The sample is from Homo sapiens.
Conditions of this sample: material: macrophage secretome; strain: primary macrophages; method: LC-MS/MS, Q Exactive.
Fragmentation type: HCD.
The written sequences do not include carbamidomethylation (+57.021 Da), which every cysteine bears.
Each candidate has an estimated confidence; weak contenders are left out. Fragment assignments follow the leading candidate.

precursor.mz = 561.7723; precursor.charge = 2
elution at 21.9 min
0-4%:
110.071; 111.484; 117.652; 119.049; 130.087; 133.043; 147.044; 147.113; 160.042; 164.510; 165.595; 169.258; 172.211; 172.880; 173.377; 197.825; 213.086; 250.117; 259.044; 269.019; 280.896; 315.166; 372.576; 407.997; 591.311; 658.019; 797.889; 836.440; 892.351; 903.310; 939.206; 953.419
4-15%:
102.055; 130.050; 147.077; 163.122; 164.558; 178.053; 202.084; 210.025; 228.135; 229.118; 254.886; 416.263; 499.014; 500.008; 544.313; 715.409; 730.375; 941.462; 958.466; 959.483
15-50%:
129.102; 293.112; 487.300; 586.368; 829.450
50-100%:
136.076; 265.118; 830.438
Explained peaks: 147.08 y1 +Q, 416.26 y3 +LR, 487.30 y4 +A, 586.37 y5 +V, 715.41 y6 +E, 830.44 y7 +N[+0.9840], 959.48 y8 +E, 293.11 b2 +YE, 130.05 y1-NH3, 941.46 y8-H2O, 958.47 b8-H2O, 265.12 a2, 229.12 internal-EV, 102.06 E immonium, 136.08 Y immonium
Suggested sequence: YEN[+0.9840]EVALRQ
Estimated probability: 0.90
Close rivals: -
Modified residues: deamidation on N3 | Elemental formula: C48H75N13O18 | Calculated monoisotopic mass: 1121.5353 Da | Mass error: -4.7 ppm | Share of listed intensity explained: 64% | Bond coverage: 7 of 8 | Protein: Keratin, type I cytoskeletal 10 (KRT10, P13645) | Species: Homo sapiens | Measured neutral mass: 1121.530 Da | Order not shown by the fragments: L7-R8